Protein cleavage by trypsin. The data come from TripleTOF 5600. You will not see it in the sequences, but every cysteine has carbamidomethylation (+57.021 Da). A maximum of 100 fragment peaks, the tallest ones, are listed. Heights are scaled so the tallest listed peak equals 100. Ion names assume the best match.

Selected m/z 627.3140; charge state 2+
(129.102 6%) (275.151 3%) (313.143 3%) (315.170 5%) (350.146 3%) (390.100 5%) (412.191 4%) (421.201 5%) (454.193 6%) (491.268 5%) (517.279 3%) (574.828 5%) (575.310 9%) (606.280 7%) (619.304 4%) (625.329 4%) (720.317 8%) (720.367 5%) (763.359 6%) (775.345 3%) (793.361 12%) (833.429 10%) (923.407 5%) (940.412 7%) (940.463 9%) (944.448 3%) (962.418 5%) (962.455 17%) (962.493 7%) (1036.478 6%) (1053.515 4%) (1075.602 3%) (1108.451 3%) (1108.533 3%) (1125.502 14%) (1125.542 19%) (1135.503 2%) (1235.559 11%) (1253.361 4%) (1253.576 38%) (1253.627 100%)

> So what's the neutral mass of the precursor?
Result 1252.613 Da; calc: (m/z − 1.00728) × 2.

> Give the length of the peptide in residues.
Peptide length = 10 residues.

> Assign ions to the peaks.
[(491.268, "y4"), (606.280, "y5"), (833.429, "y7"), (962.455, "y8"), (1125.542, "y9"), (421.201, "b3"), (763.359, "b6"), (923.407, "b7"), (1036.478, "b8"), (129.102, "y1-H2O"), (944.448, "y8-H2O"), (1253.627, "precursor")]

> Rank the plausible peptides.
KYELNDCLAK - 99%